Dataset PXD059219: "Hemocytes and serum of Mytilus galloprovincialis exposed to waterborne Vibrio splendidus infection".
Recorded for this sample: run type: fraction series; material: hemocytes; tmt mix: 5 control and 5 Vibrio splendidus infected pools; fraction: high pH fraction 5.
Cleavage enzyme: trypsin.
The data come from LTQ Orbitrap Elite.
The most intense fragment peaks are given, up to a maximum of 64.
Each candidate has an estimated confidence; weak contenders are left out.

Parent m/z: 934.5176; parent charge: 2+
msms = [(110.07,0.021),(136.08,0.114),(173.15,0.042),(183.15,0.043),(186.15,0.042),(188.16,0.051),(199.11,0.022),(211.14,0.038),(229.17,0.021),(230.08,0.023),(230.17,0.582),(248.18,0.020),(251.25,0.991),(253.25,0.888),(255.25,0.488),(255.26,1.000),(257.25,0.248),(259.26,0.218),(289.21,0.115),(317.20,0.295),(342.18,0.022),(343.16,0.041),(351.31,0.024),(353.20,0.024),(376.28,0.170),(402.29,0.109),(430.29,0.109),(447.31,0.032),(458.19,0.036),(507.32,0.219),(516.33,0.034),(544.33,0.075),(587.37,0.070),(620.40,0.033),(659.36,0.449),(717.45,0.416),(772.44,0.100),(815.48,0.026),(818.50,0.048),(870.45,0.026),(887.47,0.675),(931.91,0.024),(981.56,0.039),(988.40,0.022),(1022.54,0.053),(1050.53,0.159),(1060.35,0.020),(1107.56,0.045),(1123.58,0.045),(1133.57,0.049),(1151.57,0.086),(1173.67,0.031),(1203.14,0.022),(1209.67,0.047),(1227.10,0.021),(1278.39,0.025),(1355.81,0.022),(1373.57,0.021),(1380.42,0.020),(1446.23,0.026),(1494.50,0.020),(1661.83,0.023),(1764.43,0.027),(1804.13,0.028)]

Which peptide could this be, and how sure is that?
[+229.1629]-SINDLDYTPIMK[+229.1629]
Certainty: 99%
Alternative assignments: none close

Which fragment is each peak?
136.08 immonium Y
230.17 whole tag
289.21 a1
317.20 b1
342.18 internal PIM
343.16 internal IND
376.28 y1
402.29 a2
430.29 b2
458.19 internal NDLD
507.32 y2
516.33 a3
544.33 b3
620.40 y3
659.36 b4
717.45 y4
772.44 b5
818.50 y5
870.45 b6-NH3
887.47 b6
981.56 y6
1022.54 a7
1050.53 b7
1123.58 a8
1133.57 b8-H2O
1151.57 b8
1209.67 y8

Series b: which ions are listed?
b1, b2, b3, b4, b5, b6, b7 and b8.

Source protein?
Myticin-A (P82103), residues 73 to 84 (not unique: other genes encoding it, 1).